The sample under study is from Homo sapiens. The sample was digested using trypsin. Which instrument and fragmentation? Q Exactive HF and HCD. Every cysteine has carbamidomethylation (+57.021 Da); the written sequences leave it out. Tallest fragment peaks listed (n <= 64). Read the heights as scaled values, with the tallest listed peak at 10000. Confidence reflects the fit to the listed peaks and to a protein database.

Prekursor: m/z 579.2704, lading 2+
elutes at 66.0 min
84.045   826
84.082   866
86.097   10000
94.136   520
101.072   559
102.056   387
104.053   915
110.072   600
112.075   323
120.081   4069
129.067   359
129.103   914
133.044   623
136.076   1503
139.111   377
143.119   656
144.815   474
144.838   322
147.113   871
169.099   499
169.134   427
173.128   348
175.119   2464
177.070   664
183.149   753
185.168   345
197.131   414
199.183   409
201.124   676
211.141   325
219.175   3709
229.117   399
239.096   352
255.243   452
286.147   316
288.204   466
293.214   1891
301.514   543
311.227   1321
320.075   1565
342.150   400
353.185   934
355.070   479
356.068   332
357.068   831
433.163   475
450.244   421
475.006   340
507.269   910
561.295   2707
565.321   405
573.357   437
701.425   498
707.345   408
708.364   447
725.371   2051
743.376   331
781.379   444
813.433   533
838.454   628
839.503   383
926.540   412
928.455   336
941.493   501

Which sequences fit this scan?
[Formyl]-MCLFAGFQR 0.90

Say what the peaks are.
84.045 is Imm-Q-17, 86.097 is Imm-L/I, 101.072 is Imm-Q, 104.053 is Imm-M, 120.081 is Imm-F, 129.067 is internal AG, 133.044 is Imm-C(cam), 175.119 is y(1), 286.147 is y(2)-17, 320.075 is b(2), 433.163 is b(3), 450.244 is y(3), 507.269 is y(4), 725.371 is y(6), 838.454 is y(7)

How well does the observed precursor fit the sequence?
Calculated m/z: 579.2652; error: +9.0 ppm.

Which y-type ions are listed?
y1, y3, y4, y6 and y7.

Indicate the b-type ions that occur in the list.
b2 and b3.